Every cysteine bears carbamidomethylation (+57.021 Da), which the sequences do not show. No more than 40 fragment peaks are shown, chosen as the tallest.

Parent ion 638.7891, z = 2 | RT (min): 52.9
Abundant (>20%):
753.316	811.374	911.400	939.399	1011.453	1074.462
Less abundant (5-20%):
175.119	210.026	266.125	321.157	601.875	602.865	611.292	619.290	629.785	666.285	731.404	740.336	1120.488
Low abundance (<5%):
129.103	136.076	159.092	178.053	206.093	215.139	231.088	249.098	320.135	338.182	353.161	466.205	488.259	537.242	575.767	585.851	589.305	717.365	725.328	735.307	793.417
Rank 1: not identified
Neutral mass: 1275.564 Da

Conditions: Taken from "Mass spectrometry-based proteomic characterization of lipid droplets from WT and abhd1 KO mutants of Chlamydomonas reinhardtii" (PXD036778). The sample was sourced from Chlamydomonas reinhardtii. Experimental condition: material: isolated lipid droplets; treatment: nitrogen starvation; genotype: abhd1-1 knockout. Digest: trypsin. Instrument for these spectra: Q Exactive HF.